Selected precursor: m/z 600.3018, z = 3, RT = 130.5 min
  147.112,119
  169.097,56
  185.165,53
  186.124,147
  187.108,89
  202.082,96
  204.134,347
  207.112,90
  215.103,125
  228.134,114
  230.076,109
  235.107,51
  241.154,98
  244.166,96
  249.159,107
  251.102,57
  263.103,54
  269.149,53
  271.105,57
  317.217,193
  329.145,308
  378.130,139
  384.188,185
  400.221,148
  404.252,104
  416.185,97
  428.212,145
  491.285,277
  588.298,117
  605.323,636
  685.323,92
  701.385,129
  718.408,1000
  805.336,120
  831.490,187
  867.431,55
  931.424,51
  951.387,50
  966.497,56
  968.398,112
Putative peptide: VDNVFDDYILNSSIGK
How sure: almost certain
Precursor mass error: +2.8 ppm
Observed mass: 1797.884 Da
Peak identities:
y1	147.112
y2-H2O	186.124
a2	187.108
internal-NS	202.082
y2	204.134
b2	215.103
internal-LN	228.134
internal-DN	230.076
internal-FD-CO	235.107
internal-FD	263.103
y3	317.217
b3	329.145
internal-FDD	378.130
a4	400.221
y4	404.252
b4	428.212
y5	491.285
y6-NH3	588.298
y6	605.323
y7-NH3	701.385
y7	718.408
b7	805.336
y8	831.490
b8	968.398

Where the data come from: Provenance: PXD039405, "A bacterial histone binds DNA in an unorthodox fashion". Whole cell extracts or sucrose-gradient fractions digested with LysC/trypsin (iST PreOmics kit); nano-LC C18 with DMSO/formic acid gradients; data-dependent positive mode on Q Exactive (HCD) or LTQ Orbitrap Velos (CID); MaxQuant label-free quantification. Sample conditions: organism: Bdellovibrio bacteriovorus; material: cells; extract: whole cell extract; method: Q Exactive, HCD, 120 min gradient. enzyme=trypsin. Dissociation method: HCD.